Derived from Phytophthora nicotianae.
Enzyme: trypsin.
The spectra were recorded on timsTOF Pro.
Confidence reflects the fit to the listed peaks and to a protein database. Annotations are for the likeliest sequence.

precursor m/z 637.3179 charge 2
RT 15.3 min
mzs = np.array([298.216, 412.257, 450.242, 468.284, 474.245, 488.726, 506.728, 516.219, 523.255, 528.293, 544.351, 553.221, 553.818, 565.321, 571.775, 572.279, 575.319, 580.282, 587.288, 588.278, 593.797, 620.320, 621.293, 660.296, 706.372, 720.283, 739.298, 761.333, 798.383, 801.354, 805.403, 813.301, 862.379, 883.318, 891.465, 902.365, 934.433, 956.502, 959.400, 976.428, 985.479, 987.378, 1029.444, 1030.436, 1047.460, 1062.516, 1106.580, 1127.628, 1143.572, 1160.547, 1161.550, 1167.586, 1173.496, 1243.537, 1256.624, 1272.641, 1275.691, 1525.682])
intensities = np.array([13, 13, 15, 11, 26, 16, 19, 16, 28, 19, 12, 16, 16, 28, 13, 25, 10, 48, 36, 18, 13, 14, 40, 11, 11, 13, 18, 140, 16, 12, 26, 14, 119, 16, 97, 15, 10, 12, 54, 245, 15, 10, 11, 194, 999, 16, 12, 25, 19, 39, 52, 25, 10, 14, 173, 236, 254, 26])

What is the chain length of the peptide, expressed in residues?
The peptide has 10 residues.

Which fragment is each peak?
587.288 = y_4, 761.333 = y_5 +C(pam), 862.379 = y_6 +T, 976.428 = y_7 +N, 1047.460 = y_8 +A, 1160.547 = y_9 +I, 298.216 = b_3 +LIA, 412.257 = b_4 +N, 959.400 = y_7-NH3, 1029.444 = y_8-H2O, 1030.436 = y_8-NH3, 571.775 = y_9-H2O++, 1161.550 = y_9 isotope

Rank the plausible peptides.
1. LIANTC(pam)NYYK	strong, 90%

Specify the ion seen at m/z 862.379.
m/z 862.379 is assigned as y_6, that is, the last 6 residues (TCNYYK), charge 1+.

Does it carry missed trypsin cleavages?
Missed sites: 0.